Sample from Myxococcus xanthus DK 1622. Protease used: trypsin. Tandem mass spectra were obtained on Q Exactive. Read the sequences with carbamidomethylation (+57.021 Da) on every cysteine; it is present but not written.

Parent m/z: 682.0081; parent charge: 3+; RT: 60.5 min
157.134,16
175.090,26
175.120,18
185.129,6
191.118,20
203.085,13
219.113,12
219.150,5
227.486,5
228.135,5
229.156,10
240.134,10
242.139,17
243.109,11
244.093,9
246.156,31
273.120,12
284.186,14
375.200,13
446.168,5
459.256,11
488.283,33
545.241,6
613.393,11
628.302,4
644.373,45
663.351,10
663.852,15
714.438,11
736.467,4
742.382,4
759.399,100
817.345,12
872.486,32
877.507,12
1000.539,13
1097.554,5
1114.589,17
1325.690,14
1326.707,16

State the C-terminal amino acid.
R, arginine.

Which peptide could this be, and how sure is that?
1. AMGGEVSNALNQIDGVLEAR - firm

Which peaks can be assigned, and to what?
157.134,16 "internal-AL-28"
175.090,26 "a2"
175.120,18 "y1"
185.129,6 "internal-AL"
191.118,20 "n/a"
203.085,13 "b2"
219.113,12 "n/a"
219.150,5 "n/a"
227.486,5 "n/a"
228.135,5 "internal-LN"
229.156,10 "n/a"
240.134,10 "n/a"
242.139,17 "n/a"
243.109,11 "internal-NQ"
244.093,9 "internal-GGE"
246.156,31 "y2"
273.120,12 "internal-SNA"
284.186,14 "n/a"
375.200,13 "y3"
446.168,5 "b5"
459.256,11 "n/a"
488.283,33 "y4"
545.241,6 "b6"
613.393,11 "n/a"
628.302,4 "n/a"
644.373,45 "y6"
663.351,10 "n/a"
663.852,15 "n/a"
714.438,11 "n/a"
736.467,4 "n/a"
742.382,4 "y7-17"
759.399,100 "y7"
817.345,12 "b9"
872.486,32 "y8"
877.507,12 "n/a"
1000.539,13 "y9"
1097.554,5 "y10-17"
1114.589,17 "y10"
1325.690,14 "n/a"
1326.707,16 "n/a"

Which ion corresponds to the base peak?
The signal at m/z 759.399 corresponds to y7, namely the last 7 residues (DGVLEAR), charge 1+.

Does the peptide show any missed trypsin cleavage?
Zero missed sites.

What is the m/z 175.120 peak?
The peak at m/z 175.120 is the ion y1, which here means the last residue (R), charge 1+.